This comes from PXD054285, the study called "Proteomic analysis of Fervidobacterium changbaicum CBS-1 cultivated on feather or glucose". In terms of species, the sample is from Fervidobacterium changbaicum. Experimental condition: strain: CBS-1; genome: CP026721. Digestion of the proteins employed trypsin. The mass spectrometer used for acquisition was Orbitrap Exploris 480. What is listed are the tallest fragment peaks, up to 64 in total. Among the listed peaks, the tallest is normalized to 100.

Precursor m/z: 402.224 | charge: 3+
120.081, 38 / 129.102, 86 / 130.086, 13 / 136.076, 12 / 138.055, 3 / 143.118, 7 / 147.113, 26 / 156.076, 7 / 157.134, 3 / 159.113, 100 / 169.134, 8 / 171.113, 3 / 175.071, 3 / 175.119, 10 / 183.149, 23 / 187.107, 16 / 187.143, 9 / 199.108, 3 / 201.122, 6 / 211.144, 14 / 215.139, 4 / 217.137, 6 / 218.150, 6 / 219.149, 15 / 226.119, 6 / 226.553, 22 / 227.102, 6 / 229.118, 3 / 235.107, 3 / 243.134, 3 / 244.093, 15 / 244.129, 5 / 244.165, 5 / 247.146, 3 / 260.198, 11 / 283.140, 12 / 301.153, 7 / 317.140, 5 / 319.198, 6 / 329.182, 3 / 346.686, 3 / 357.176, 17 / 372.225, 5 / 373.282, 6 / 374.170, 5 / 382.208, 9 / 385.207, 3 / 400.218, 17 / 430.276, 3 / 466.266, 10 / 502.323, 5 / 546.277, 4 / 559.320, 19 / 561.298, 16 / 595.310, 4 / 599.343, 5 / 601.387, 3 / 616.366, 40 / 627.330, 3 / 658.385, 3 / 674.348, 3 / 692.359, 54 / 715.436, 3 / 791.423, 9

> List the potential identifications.
IGDKVPEFTAK, 99%

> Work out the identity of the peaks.
mz,ion
147.11,y1
218.15,y2
319.20,y3
466.27,y4
595.31,y5
692.36,y6
346.69,y6++
791.42,y7
171.11,b2
129.10,y1-H2O
130.09,y1-NH3
201.12,y2-NH3
674.35,y6-H2O
199.11,b4-NH3++
143.12,a2
301.15,int GDK
374.17,int PEF
400.22,int GDKV
120.08,F immonium

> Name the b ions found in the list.
b2.

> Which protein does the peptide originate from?
Peroxiredoxin (CBS1_06530, A0AAE5XBZ0), residues 6 to 16.

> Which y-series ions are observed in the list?
y1, y2, y3, y4, y5, y6 and y7.

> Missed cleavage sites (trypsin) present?
missed=1; after K4.